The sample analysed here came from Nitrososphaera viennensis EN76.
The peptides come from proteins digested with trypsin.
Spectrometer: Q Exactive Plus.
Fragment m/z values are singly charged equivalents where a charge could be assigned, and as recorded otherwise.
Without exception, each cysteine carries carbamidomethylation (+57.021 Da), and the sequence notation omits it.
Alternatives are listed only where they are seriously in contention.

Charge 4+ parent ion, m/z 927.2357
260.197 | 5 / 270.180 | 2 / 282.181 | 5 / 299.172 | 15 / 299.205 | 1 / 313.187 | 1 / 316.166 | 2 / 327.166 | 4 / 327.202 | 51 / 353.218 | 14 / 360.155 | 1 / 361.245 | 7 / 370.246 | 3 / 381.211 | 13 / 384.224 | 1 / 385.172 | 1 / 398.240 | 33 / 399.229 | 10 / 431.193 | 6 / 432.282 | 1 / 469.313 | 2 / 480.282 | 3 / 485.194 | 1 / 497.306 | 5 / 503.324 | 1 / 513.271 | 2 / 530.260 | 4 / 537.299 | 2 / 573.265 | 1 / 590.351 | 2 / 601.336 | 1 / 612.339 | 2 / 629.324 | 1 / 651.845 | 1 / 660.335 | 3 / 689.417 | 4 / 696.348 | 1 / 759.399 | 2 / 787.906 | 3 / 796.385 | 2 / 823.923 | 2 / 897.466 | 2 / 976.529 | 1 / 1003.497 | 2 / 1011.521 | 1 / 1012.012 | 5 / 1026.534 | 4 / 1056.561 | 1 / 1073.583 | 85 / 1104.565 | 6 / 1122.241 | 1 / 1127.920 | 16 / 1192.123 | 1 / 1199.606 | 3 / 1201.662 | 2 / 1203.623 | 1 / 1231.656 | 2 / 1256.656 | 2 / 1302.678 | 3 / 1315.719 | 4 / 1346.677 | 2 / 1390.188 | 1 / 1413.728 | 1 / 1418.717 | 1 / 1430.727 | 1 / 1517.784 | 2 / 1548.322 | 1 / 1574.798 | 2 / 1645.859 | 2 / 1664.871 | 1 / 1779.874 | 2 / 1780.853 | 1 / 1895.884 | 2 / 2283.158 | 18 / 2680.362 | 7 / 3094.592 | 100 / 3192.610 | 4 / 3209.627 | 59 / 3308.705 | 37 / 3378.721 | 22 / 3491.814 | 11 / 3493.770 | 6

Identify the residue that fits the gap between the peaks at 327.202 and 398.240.
The gap is 71.038, which matches alanine (A), residue mass 71.037.

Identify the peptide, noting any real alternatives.
VNLAVDPFAVGQNRFTLAFAGSDNKPATDVSAATIK
Confidence in the match: confident

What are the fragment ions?
260.197 y2 | 299.172 internal-NLA | 299.205 a3 | 316.166 internal-PFA | 327.202 b3 | 360.155 internal-DPF | 361.245 y3 | 370.246 a4 | 381.211 b4-17 | 385.172 internal-PATD | 398.240 b4 | 431.193 internal-DPFA | 432.282 y4 | 469.313 a5 | 480.282 b5-17 | 497.306 b5 | 503.324 y5 | 537.299 y11^2+ | 590.351 y6 | 601.336 y12^2+ | 612.339 b6 | 689.417 y7 | 759.399 y15^2+ | 787.906 y16^2+ | 976.529 y10 | 1056.561 y11-17 | 1073.583 y11 | 1104.565 y22-17^2+ | 1201.662 y12 | 1315.719 y13 | 1413.728 y14-17 | 1430.727 y14 | 1517.784 y15 | 1574.798 y16 | 1645.859 y17 | 2680.362 y26 | 3094.592 y30 | 3192.610 y31-17 | 3209.627 y31 | 3308.705 y32